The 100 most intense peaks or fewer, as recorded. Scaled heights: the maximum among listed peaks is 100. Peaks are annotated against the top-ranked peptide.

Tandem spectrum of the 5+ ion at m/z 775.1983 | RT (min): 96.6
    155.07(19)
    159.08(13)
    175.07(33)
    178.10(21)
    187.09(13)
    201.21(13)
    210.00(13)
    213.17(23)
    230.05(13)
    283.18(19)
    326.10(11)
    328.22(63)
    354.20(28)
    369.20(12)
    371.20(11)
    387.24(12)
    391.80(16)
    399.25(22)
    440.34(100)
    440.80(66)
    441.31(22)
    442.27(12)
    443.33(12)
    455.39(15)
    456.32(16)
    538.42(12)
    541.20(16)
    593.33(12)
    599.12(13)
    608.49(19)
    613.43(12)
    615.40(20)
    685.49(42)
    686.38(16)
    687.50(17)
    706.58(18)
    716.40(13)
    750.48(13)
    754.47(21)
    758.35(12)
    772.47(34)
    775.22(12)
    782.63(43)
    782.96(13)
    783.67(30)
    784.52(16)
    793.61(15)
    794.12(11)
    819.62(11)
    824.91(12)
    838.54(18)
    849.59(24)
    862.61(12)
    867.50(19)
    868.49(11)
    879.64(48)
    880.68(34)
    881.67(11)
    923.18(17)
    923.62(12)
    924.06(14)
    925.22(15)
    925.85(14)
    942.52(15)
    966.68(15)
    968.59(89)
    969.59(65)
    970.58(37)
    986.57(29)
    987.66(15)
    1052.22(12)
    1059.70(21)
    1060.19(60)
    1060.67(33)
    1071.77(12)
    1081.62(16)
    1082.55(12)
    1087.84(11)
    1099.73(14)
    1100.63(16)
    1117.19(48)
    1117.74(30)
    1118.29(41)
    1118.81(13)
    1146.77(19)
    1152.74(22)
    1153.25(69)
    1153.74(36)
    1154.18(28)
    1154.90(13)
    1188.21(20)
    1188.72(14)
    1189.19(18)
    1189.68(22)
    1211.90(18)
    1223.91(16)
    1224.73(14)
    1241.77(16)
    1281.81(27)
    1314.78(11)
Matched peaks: 175.07 -> y1; 538.42 -> y4; 685.49 -> y5; 782.63 -> y6; 391.80 -> y6++; 879.64 -> y7; 440.34 -> y7++; 1146.77 -> y10; 923.18 -> y16++; 1059.70 -> y18++; 1117.19 -> y19++; 1152.74 -> y20++; 1188.21 -> y21++; 1223.91 -> y22++; 354.20 -> b3; 772.47 -> b7; 443.33 -> b8++; 986.57 -> b9; 1099.73 -> b10; 599.12 -> b11++; 862.61 -> y7-NH3; 867.50 -> b8-H2O; 968.59 -> b9-H2O; 1081.62 -> b10-H2O; 686.38 -> y5 13C; 868.49 -> b8-H2O 13C; 880.68 -> y7 13C; 969.59 -> b9-H2O 13C; 987.66 -> b9 13C; 1082.55 -> b10-H2O 13C
Match: TDHPYASLTLPDDAAADC(+57.02)LFLRPGQPGLPPFLLHR
ID confidence: firm, 99%
Mods: carbamidomethylation on C18; Calculated mass: 3870.9516 Da; Precursor error: +0.9 ppm; Matched intensity: 39%; Bonds covered: 18 of 34; Precursor neutral mass: 3870.955 Da; Residues whose order the peaks leave open: T1-H3, P4-S7, C18-L19, F20-Q25, P26-L28, L32-H34

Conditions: Enzyme used for proteolysis: trypsin. Fragmented using HCD. Fragments were measured at unit resolution, so match them within 0.5 m/z.